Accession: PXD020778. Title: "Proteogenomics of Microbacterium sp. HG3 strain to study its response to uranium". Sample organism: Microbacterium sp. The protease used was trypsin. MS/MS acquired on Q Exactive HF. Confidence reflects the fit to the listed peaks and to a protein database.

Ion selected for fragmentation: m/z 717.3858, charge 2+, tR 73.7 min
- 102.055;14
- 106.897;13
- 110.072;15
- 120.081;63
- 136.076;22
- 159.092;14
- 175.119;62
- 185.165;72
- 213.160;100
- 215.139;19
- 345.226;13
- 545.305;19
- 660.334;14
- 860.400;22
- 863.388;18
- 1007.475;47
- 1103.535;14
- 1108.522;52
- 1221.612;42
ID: VLLTFEADAEGIR
P(correct): 99%
Not ruled out: -
Modifications: none
Calculated monoisotopic mass: 1432.7562 Da
Precursor error: +0.6 ppm
Matched intensity: 85%
Bond coverage: 8 of 12
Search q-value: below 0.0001
From protein: AAA family ATPase (NMQ05_00415, A0ACD4BB43)
Neutral mass: 1432.757 Da
Annotation: 102.055 (imm E), 120.081 (imm F), 175.119 (y1), 185.165 (a2), 213.160 (b2), 215.139 (int(LT)), 345.226 (y3), 545.305 (y5), 660.334 (y6), 860.400 (y8), 1007.475 (y9), 1108.522 (y10), 1221.612 (y11)